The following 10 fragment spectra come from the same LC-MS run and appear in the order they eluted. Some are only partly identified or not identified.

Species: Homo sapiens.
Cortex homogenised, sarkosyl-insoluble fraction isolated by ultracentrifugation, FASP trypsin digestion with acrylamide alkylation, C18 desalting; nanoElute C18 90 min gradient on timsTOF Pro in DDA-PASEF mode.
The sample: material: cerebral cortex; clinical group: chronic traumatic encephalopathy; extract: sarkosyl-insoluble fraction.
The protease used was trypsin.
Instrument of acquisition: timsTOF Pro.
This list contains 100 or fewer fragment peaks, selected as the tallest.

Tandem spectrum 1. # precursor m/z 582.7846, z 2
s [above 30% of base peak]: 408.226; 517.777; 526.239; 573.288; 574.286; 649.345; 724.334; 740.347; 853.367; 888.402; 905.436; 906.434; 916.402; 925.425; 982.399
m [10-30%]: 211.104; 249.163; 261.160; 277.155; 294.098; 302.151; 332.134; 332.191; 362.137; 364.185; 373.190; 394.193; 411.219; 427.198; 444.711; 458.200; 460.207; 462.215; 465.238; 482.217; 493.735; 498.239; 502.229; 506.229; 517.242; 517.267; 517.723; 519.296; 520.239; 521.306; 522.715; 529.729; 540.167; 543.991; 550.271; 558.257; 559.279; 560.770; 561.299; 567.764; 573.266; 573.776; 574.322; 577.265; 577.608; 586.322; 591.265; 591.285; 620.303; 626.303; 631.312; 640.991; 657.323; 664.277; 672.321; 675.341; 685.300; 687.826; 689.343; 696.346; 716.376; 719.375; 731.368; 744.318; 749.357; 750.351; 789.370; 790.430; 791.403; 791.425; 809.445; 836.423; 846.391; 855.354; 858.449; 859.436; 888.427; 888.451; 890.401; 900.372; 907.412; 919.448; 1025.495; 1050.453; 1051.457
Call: YLSEVAS(-18.01)GDNK (prob. 35%); else YLSEVASGD(-18.01)NK (prob. 30%); else YLSE(-18.01)VASGDNK (prob. 15%); else YLS(-18.01)EVASGDNK (prob. 5%); else anything else (prob. 15%)
Assigned peaks, taking the likeliest candidate:
249.16	a2
261.16	y2
277.16	b2
364.19	b3
444.71	y9++
502.23	y5
573.27	y6
573.78	precursor-H2O++
574.29	b5-H2O
672.32	y7
789.37	b8
888.40	y9

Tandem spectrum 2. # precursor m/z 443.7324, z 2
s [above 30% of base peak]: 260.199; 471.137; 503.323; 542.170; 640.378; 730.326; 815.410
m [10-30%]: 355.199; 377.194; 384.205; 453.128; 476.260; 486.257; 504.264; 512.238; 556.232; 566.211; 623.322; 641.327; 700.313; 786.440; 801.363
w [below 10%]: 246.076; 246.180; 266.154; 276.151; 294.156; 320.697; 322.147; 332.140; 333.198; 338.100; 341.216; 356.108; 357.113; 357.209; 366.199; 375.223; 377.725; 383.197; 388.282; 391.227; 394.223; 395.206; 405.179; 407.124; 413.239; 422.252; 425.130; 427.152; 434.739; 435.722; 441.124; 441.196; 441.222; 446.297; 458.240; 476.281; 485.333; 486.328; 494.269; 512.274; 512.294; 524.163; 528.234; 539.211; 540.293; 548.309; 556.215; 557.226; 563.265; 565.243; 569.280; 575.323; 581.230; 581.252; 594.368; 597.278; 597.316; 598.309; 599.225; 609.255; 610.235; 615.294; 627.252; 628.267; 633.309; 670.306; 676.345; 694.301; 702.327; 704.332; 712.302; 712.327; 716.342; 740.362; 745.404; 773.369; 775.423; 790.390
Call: ALS(-18.01)EEDLK (prob. 65%); else ALSE(-18.01)EDLK (prob. 20%); else anything else (prob. 15%)
Assigned peaks, taking the likeliest candidate:
260.20	y2
355.20	a4
357.21	y3-H2O
375.22	y3
383.20	b4
486.26	y4-H2O
504.26	y4
512.24	b5
609.26	b6-H2O
615.29	y5-H2O
627.25	b6
633.31	y5
702.33	y6
815.41	y7

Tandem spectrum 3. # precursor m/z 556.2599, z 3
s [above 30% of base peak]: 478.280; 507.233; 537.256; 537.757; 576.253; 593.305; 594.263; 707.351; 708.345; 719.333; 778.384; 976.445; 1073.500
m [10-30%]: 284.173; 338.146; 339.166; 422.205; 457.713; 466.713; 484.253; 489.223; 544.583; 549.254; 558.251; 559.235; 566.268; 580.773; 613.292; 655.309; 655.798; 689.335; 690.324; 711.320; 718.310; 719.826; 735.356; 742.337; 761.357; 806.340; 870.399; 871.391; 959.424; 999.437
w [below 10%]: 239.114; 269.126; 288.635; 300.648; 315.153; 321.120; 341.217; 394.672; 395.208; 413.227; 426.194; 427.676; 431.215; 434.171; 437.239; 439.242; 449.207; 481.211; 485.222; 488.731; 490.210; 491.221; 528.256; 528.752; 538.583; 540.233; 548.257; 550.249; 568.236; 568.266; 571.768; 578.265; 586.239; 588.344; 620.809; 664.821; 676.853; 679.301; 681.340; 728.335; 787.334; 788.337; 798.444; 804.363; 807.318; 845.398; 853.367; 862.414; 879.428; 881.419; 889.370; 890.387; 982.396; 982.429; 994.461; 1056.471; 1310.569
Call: HTGPNSPD(-18.01)TANDGFVR (prob. 65%); else HTGPNSPDT(-18.01)ANDGFVR (prob. 25%)
Assigned peaks, taking the likeliest candidate:
239.11	b2
269.13	internal GPN
288.64	b6-H2O++
394.67	b8++
431.22	y8-H2O++
434.17	internal NDGF
478.28	y4
488.73	y9++
489.22	b5-H2O
490.21	b5-NH3
507.23	b5
528.26	y10-H2O++
537.26	y10++
537.76	y10++ isotope
550.25	precursor-H2O+++
566.27	a6
571.77	y11-H2O++
576.25	b6-H2O
580.77	y11++
586.24	b12-H2O++
593.31	y5
594.26	b6
689.34	y6-H2O
690.32	y6-NH3
707.35	y6
761.36	y7-NH3
778.38	y7
788.34	b8
862.41	y8-NH3
879.43	y8
889.37	b9
959.42	y9-NH3
976.45	y9
1056.47	y10-NH3
1073.50	y10

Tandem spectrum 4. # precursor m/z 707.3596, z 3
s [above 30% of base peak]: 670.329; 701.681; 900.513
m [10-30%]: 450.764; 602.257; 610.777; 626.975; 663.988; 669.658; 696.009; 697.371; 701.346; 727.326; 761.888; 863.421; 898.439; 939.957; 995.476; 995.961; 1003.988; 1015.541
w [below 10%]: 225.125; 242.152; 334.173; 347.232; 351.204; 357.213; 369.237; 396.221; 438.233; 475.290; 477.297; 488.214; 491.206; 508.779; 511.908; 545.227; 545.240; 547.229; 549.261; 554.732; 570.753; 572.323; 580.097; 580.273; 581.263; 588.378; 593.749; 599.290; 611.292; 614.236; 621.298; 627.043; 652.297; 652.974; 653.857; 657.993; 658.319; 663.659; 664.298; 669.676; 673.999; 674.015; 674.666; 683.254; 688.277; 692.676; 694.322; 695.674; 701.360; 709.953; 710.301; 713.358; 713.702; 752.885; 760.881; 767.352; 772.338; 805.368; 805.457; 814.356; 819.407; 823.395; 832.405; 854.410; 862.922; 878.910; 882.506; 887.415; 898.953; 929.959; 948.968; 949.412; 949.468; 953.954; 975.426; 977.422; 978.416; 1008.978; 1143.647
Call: LQT(-18.01)ASDESYKDPTNIQLSK (prob. 90%)
Assigned peaks:
225.13	b2-NH3
242.15	b2
347.23	y3
396.22	b4
450.76	y8++
475.29	y4
572.32	y10++
580.27	b6-H2O
581.26	b6-NH3
588.38	y5
602.26	b11-NH3++
610.78	b11++
626.98	y17+++
653.86	y11++
669.66	y18+++
697.37	y12++
701.35	precursor-H2O+++
701.68	precursor-NH3+++
710.30	b7-NH3
727.33	b7
752.89	y13-H2O++
761.89	y13++
814.36	b8
819.41	y14++
823.40	b15++
854.41	y15-NH3++
862.92	y15++
863.42	y15++ isotope
878.91	b16-NH3++
882.51	y8-H2O
887.42	b16++
898.44	y16++
900.51	y8
939.96	y17++
977.42	b9
995.48	y18-NH3++
1003.99	y18++
1015.54	y9
1143.65	y10

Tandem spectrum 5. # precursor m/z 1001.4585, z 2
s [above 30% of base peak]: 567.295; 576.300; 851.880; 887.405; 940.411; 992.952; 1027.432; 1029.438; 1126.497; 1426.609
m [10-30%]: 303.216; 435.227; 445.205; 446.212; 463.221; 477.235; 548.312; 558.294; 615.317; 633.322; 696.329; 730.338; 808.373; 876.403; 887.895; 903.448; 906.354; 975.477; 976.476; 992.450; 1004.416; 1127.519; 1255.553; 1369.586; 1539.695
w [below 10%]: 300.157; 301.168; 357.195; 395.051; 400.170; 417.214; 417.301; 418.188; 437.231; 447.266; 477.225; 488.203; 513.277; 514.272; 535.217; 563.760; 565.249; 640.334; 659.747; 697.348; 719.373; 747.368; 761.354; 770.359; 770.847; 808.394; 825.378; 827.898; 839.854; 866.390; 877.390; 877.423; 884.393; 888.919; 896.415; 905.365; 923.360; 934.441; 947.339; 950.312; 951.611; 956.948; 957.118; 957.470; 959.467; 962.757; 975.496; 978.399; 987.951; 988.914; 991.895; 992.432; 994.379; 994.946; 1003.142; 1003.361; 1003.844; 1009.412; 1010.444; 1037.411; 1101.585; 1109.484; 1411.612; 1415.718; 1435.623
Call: EVAYLGNEVSDEEC(+47.98)LKR (prob. 85%); else anything else (prob. 15%)
Assigned peaks:
300.16	b3
303.22	y2
435.23	a4
445.21	b4-H2O
463.22	b4
548.31	a5
558.29	b5-H2O
563.76	y9++
567.30	y4
576.30	b5
615.32	b6-H2O
633.32	b6
696.33	y5
719.37	a7
730.34	b7-NH3
747.37	b7
761.35	y13-H2O++
770.36	y13++
825.38	y6
851.88	y14++
876.40	b8
887.41	y15++
923.36	y7-NH3
940.41	y7
957.47	b9-H2O
975.48	b9
992.45	precursor-H2O++
992.95	precursor-NH3++
1009.41	y8-H2O
1027.43	y8
1109.48	y9-NH3
1126.50	y9
1255.55	y10
1369.59	y11
1426.61	y12
1435.62	b13
1539.70	y13

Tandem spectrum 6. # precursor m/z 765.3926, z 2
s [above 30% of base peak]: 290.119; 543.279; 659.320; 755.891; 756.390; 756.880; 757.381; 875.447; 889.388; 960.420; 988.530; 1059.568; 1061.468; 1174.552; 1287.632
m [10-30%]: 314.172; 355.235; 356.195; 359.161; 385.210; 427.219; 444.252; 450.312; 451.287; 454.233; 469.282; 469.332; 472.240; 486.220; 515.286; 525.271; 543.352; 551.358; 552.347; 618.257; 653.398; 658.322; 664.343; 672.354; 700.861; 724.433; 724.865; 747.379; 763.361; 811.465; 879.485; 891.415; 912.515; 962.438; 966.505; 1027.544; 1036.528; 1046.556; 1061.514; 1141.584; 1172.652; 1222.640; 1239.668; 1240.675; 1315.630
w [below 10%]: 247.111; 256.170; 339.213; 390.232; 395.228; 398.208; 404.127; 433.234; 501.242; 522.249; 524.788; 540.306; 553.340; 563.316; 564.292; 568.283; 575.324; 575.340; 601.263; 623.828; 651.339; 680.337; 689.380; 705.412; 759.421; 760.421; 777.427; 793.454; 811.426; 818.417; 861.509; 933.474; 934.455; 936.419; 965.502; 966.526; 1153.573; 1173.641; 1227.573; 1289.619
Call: LTC(+71.04)NDTSAALLISH (prob. 98%)
Assigned peaks:
356.20	y3
469.28	y4
618.26	b5
653.40	y6
658.32	y12++
724.43	y7
756.39	precursor-H2O++
756.88	precursor-NH3++
757.38	precursor-NH3++ isotope
793.45	y8-H2O
811.47	y8
912.52	y9
1027.54	y10
1141.58	y11
1315.63	y12

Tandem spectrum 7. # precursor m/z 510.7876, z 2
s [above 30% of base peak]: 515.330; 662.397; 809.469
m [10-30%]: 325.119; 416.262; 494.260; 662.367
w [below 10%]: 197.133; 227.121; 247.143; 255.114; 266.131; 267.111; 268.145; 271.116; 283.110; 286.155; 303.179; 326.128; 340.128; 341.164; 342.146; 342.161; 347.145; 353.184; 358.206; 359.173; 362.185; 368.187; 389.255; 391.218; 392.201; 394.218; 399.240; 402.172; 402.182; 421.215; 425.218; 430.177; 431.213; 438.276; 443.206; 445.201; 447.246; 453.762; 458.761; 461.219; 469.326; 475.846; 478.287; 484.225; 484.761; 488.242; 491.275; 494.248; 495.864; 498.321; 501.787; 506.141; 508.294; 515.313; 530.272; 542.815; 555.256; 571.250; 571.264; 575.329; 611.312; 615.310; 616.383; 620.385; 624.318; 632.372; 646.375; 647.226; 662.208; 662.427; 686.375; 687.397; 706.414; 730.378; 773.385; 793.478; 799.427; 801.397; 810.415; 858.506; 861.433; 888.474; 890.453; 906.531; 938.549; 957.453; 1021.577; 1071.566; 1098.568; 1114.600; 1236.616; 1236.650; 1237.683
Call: NPFFVLQR (prob. 99%)
Assigned peaks:
247.14	internal FV
286.16	y2-NH3
303.18	y2
341.16	b3-H2O
342.15	b3-NH3
359.17	b3
399.24	y3-NH3
416.26	y3
453.76	y7++
501.79	precursor-H2O++
515.33	y4
662.40	y5
809.47	y6
906.53	y7

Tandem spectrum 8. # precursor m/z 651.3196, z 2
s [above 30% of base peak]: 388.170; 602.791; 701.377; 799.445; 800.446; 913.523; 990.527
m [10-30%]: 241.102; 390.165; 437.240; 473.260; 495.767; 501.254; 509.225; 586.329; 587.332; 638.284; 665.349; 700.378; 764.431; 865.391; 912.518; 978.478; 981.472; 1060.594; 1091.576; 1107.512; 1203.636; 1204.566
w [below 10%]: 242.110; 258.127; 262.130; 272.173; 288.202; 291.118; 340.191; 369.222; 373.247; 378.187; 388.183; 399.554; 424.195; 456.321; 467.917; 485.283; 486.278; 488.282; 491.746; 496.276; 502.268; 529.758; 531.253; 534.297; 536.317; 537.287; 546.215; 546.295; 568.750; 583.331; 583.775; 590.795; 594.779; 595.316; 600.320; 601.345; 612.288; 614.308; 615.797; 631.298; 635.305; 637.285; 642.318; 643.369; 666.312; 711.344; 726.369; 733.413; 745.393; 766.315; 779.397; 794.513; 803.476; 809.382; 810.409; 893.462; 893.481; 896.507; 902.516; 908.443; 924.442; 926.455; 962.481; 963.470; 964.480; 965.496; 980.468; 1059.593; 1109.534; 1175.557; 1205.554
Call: PPEIVEQMGC(+71.04)K (prob. 99%)
Assigned peaks:
378.19	y3
424.20	y7-H2O++
437.24	b4
509.23	y4
536.32	b5
602.79	y10++
637.29	y5
642.32	precursor-H2O++
665.35	b6
766.32	y6
865.39	y7
924.44	b8
963.47	b9-H2O
964.48	b9-H2O isotope
978.48	y8
981.47	b9
1107.51	y9
1204.57	y10

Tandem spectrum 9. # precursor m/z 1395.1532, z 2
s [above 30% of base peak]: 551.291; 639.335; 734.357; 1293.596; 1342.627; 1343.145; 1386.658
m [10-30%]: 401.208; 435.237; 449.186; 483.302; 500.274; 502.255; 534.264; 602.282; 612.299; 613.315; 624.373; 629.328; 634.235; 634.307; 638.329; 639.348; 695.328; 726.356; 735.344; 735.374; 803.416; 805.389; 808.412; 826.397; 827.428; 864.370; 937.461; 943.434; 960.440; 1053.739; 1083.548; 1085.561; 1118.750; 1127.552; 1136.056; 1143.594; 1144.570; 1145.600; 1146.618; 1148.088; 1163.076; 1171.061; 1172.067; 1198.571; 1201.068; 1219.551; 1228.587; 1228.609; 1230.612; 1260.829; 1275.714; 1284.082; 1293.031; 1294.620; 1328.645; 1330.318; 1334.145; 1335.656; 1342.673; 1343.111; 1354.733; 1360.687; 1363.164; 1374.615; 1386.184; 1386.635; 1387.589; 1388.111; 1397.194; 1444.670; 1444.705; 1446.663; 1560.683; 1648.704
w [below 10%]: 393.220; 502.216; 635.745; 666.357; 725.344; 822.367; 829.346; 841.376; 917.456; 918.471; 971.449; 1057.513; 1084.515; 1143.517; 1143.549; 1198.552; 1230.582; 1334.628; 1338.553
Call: HLSNVSSTGSIDM(+15.99)VDSPQLATLADEVS (prob. 99%)
Assigned peaks:
449.19	y4
502.22	y5-H2O
534.26	b5-NH3
551.29	b5
624.37	internal PQLATL
638.33	b6
725.34	b7
734.36	y7
805.39	y8
826.40	b8
918.47	y9
1083.55	b11
1143.59	y11
1171.06	b23++
1198.57	b12
1228.59	b24++
1230.61	y12
1284.08	b25-H2O++
1328.65	y13-NH3
1334.15	b26-NH3++
1342.63	b26++
1363.16	precursor-CH4SO++
1386.66	precursor-NH3++
1444.67	b14
1444.71	y14

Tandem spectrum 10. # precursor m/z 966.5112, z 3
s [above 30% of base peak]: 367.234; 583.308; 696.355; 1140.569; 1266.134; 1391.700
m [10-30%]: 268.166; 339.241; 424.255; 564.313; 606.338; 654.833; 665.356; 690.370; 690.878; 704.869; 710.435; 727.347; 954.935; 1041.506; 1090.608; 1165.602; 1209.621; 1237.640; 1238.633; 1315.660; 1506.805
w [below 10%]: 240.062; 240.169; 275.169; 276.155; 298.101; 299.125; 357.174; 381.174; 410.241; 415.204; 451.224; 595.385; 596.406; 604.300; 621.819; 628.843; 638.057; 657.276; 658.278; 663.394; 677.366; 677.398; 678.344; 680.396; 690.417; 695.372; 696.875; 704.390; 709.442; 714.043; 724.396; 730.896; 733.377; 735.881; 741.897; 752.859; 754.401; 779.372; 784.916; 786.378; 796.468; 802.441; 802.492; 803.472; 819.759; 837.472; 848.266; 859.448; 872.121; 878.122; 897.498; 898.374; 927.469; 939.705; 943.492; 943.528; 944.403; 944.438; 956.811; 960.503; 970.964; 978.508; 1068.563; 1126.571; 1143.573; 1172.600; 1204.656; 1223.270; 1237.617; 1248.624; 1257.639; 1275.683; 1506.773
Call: no peptide assigned